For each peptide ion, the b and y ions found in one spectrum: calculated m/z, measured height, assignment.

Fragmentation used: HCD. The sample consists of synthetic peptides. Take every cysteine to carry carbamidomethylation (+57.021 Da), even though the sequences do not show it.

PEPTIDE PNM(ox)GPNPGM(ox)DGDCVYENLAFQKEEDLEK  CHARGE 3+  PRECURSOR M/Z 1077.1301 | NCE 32
627.255 | 1000 = b6
1236.611 | 557 = y10
1165.573 | 433 = y9
212.103 | 380 = b2
890.447 | 352 = y7
359.138 | 277 = b3
416.160 | 270 = b4
389.239 | 232 = y3
762.352 | 220 = y6
147.113 | 218 = y1
1302.068 | 199 = y22 2+
504.266 | 193 = y4
1463.738 | 183 = y12
633.309 | 168 = y5
276.155 | 155 = y2
1349.695 | 153 = y11
1018.505 | 151 = y8
1215.441 | 140 = b12
1592.780 | 140 = y13
1474.540 | 128 = b14
1755.844 | 101 = y14
1093.999 | 100 = y18 2+
1043.392 | 86 = b10
928.365 | 80 = b9
618.809 | 60 = y10 2+

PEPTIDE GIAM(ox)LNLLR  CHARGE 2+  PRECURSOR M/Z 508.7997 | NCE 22
423.747 | 1000 = y7 2+
846.487 | 431 = y7
628.414 | 292 = y5
171.113 | 217 = b2
515.330 | 199 = y4
775.449 | 190 = y6
242.150 | 111 = b3
389.185 | 106 = b4
175.119 | 98 = y1
288.203 | 92 = y2
388.228 | 85 = y6 2+
502.269 | 67 = b5
401.287 | 66 = y3
480.289 | 38 = y8 2+
729.396 | 31 = b7
842.480 | 29 = b8
616.312 | 20 = b6

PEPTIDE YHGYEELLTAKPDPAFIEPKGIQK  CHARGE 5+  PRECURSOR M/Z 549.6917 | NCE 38
147.113 | 1000 = y1
779.299 | 964 = b6
301.130 | 952 = b2
670.425 | 905 = y6
358.151 | 582 = b3
614.358 | 575 = y11 2+
720.398 | 450 = y13 2+
892.384 | 402 = b7
799.467 | 390 = y7
650.257 | 376 = b5
445.277 | 352 = y4
521.214 | 306 = b4
912.551 | 291 = y8
335.716 | 208 = y6 2+

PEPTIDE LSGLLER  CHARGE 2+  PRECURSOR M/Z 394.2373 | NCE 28
674.383 | 1000 = y6
587.351 | 854 = y5
201.123 | 226 = b2
417.246 | 203 = y3
530.330 | 64 = y4
304.162 | 57 = y2
175.119 | 55 = y1
258.145 | 49 = b3
337.695 | 24 = y6 2+
294.179 | 14 = y5 2+

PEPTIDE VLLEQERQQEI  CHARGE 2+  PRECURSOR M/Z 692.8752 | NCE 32
213.160 | 1000 = b2
1172.591 | 939 = y9
1059.506 | 876 = y8
930.464 | 618 = y7
802.405 | 263 = y6
673.363 | 232 = y5
326.244 | 146 = b3
868.489 | 117 = b7
996.547 | 108 = b8
1124.606 | 104 = b9
1285.675 | 95 = y10
132.102 | 86 = y1
455.286 | 55 = b4
1253.648 | 39 = b10
261.145 | 25 = y2
712.388 | 22 = b6
389.203 | 21 = y3
517.262 | 21 = y4
627.328 | 17 = b10 2+

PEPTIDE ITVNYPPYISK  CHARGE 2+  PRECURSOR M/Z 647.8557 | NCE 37
704.398 | 1000 = y6
607.345 | 209 = y5
215.139 | 184 = b2
234.145 | 107 = y2
867.461 | 90 = y7
347.229 | 73 = y3
981.504 | 59 = y8
147.113 | 50 = y1
510.292 | 38 = y4
1080.572 | 29 = y9
352.703 | 28 = y6 2+
428.250 | 24 = b4
591.314 | 17 = b5
1181.620 | 12 = y10
314.207 | 6 = b3
785.419 | 3 = b7

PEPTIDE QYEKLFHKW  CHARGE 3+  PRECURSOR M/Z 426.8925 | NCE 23
205.097 | 1000 = y1
575.806 | 372 = y8 2+
494.274 | 355 = y7 2+
537.790 | 306 = b8 2+
470.251 | 277 = y3
617.319 | 271 = y4
429.753 | 200 = y6 2+
365.705 | 190 = y5 2+
333.192 | 142 = y2
309.163 | 129 = y4 2+
405.213 | 74 = b6 2+
292.129 | 57 = b2

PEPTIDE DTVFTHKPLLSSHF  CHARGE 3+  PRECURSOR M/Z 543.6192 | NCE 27
657.354 | 1000 = y11 2+
706.888 | 661 = y12 2+
583.819 | 401 = y10 2+
217.082 | 352 = b2
800.430 | 314 = y7
533.296 | 231 = y9 2+
400.719 | 229 = y7 2+
166.086 | 165 = y1
590.293 | 139 = y5
477.209 | 104 = y4
316.150 | 87 = b3
303.145 | 79 = y2
732.386 | 77 = b13 2+
829.420 | 70 = b7
464.766 | 68 = y8 2+
928.525 | 50 = y8
703.377 | 47 = y6
390.177 | 35 = y3
463.219 | 25 = b4
520.282 | 23 = b9 2+
663.856 | 18 = b12 2+
564.266 | 17 = b5
757.412 | 14 = y13 2+
701.325 | 11 = b6
1065.584 | 9 = y9

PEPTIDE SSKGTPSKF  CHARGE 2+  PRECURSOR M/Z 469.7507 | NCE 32
461.235 | 1000 = b5
478.266 | 958 = y4
636.335 | 760 = y6
166.086 | 627 = y1
382.719 | 603 = y7 2+
645.320 | 529 = b7
294.181 | 475 = y2
764.430 | 374 = y7
175.071 | 245 = b2
426.235 | 214 = y8 2+
773.415 | 177 = b8
381.213 | 162 = y3
360.188 | 161 = b4
579.314 | 160 = y5
387.211 | 134 = b8 2+
558.288 | 113 = b6
303.166 | 86 = b3
851.462 | 70 = y8
279.648 | 32 = b6 2+

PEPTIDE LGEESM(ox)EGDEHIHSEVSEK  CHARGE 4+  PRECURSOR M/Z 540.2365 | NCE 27
683.815 | 1000 = y12 2+
682.285 | 990 = y18 3+
748.337 | 753 = y13 2+
865.370 | 409 = y15 2+
655.305 | 362 = y11 2+
577.249 | 361 = y15 3+
171.113 | 335 = b2
663.265 | 233 = b6
663.278 | 233 = y17 3+
929.892 | 209 = y16 2+
620.263 | 203 = y16 3+
597.791 | 182 = y10 2+
821.854 | 174 = y14 2+
456.213 | 143 = y12 3+
548.239 | 142 = y14 3+
300.155 | 120 = b3
678.330 | 107 = y6
533.270 | 101 = y9 2+
815.389 | 95 = y7
429.198 | 95 = b4
147.113 | 83 = y1
516.230 | 69 = b5
499.227 | 63 = y13 3+
462.256 | 54 = y4
599.253 | 51 = b16 3+
408.198 | 50 = y7 2+
464.740 | 48 = y8 2+
398.863 | 42 = y10 3+
363.187 | 42 = y3
928.473 | 40 = y8
792.308 | 36 = b7
591.298 | 32 = y5
339.669 | 31 = y6 2+
671.278 | 25 = b18 3+
276.155 | 16 = y2
355.849 | 15 = y9 3+
964.356 | 14 = b9
740.804 | 11 = b13 2+
848.841 | 11 = b15 2+